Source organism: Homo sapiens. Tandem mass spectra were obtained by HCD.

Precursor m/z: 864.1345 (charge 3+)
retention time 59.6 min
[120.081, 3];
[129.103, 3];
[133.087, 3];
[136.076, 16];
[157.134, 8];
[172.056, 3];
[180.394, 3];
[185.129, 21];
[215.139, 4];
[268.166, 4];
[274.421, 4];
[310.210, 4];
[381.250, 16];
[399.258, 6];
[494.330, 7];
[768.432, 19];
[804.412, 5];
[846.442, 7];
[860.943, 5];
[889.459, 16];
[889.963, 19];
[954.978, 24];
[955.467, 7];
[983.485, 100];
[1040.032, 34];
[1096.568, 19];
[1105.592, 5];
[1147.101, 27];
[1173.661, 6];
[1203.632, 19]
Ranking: {"IALTLLGMGLALFRNHQSSYQTR": "high"}
PTMs: none | Error: -1.3 ppm | Explained intensity: 84% | Bonds covered: 9 of 22 | Precursor neutral mass: 2589.382 Da
Fragment matches:
y13^2	804.412
y14^2	860.943
y15^2	889.459
y16^2	954.978
y17^2	983.485
y18^2	1040.032
y19^2	1096.568
y20^2	1147.101
y21^2	1203.632
b2	185.129
b4	399.258
b4-18	381.250
b5-18	494.330
a2	157.134
internal LT	215.139
imm(F)	120.081
imm(Y)	136.076
y15^2+i	889.963